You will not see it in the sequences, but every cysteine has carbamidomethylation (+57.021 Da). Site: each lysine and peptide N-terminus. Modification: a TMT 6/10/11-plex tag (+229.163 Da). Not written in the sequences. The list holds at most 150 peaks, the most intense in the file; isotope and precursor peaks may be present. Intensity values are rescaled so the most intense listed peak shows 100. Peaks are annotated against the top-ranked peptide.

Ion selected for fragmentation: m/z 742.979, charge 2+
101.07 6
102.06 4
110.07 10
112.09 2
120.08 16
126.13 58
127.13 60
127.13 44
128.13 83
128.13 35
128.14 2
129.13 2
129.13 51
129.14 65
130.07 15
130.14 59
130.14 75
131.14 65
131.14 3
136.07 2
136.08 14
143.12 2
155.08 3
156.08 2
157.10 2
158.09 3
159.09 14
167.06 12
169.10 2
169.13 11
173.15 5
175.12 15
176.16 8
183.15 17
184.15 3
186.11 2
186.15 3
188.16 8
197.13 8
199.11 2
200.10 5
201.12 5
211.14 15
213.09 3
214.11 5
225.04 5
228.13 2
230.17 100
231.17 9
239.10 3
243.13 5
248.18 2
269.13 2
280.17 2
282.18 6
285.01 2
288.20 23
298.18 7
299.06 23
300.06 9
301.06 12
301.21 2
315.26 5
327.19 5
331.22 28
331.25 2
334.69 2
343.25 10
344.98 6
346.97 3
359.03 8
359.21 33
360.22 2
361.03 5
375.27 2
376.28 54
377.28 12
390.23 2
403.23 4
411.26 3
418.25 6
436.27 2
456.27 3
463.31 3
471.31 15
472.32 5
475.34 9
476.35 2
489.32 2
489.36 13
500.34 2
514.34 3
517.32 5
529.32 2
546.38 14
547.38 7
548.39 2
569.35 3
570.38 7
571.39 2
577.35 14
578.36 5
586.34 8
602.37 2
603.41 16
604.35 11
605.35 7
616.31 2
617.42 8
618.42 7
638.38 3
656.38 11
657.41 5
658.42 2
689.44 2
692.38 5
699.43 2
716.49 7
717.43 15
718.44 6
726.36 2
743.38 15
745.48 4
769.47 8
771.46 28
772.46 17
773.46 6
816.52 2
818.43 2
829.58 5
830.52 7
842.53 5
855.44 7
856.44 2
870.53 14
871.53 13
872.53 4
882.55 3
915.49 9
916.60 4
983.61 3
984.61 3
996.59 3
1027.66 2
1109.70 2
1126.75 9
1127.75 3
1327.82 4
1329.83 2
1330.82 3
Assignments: 376.28 y1, 489.36 y2, 603.41 y3, 716.49 y4, 829.58 y5, 916.60 y6, 1126.75 y8, 359.21 b1, 456.27 b2, 569.35 b3, 656.38 b4, 769.47 b5, 882.55 b6, 996.59 b7, 638.38 b4-H2O, 331.22 a1, 280.17 internal PLS-H2O, 298.18 internal PLS, 411.26 internal PLSL, 102.06 Imm-E, 230.17 intact tag, 126.13 reporter, 127.13 reporter, 127.13 reporter, 128.13 reporter, 128.13 reporter, 128.14 reporter, 129.13 reporter, 129.13 reporter, 129.14 reporter, 130.14 reporter, 130.14 reporter, 131.14 reporter, 131.14 reporter, 231.17 intact tag iso1, 360.22 b1 iso1, 377.28 y1 iso1, 1127.75 y8 iso1
Best hit: EPLSLINLK
Confidence: 0.99
Other candidates: none close
PTMs: only the fixed ones
Calculated mass: 1483.9380 Da
Bonds covered: 8 of 8
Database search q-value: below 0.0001
Source protein: Serine/threonine-protein phosphatase PGAM5, mitochondrial (Pgam5, Q8BX10)
Location: 65-73
Protein's organism: Mus musculus
Stretches of unproven order: none
Likely also present: LQVSNVLSQPLAQAAVK [z=3] - 471.31 b2, 475.34 y2, 546.38 y3, 570.38 b3, 617.42 y4, 657.41 b4, 745.48 y5, 771.46 b5, 816.52 y6, 870.53 b6, 983.61 b7

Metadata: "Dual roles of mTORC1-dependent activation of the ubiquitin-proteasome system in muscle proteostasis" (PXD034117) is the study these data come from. Sample: Mus musculus. Conditions of this sample: material: skeletal muscle. Protease used: trypsin. MS instrument: Q Exactive HF.